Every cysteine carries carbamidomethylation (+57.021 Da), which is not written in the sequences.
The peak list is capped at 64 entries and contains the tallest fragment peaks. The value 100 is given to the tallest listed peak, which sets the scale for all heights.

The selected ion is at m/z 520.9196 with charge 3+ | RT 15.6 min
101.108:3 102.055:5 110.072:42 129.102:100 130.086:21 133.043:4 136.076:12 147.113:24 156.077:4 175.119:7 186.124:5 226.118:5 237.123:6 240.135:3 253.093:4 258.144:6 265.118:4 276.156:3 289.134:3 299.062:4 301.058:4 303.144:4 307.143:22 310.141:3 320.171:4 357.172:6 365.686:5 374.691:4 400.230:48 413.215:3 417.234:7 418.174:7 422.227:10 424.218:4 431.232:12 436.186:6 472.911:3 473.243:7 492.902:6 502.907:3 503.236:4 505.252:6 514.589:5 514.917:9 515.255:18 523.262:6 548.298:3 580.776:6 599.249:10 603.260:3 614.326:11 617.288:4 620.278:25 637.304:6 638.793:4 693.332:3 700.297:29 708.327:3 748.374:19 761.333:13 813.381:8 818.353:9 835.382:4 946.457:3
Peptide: YRGQDKITYECK [firm, 99%]
Mods: only the fixed ones | Chemical formula: C67H105N19O22S | Calculated mass: 1559.7402 Da | Mass error: -2.1 ppm | Cleavages seen: 9 of 11 | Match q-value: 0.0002 | Order not shown by the fragments: Y1-R2, G3-Q4
Peak annotations: 101.108 is imm(K) | 102.055 is imm(E) | 129.102 is y1-H2O | 130.086 is y1-NH3 | 133.043 is imm(C(cam)) | 136.076 is imm(Y) | 147.113 is y1 | 237.123 is internal TY-CO | 265.118 is internal TY | 289.134 is y2-H2O | 303.144 is b2-NH3 | 307.143 is y2 | 320.171 is b2 | 365.686 is b6-H2O^2+ | 374.691 is b6^2+ | 418.174 is y3-H2O | 422.227 is b7-H2O^2+ | 431.232 is b7^2+ | 436.186 is y3 | 473.243 is b8-NH3^2+ | 505.252 is b4 | 514.917 is precursor-H2O^3+ | 599.249 is y4 | 620.278 is b5 | 700.297 is y5 | 748.374 is b6 | 813.381 is y6

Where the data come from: Digestion enzyme: trypsin. Instrument = Q Exactive HF-X.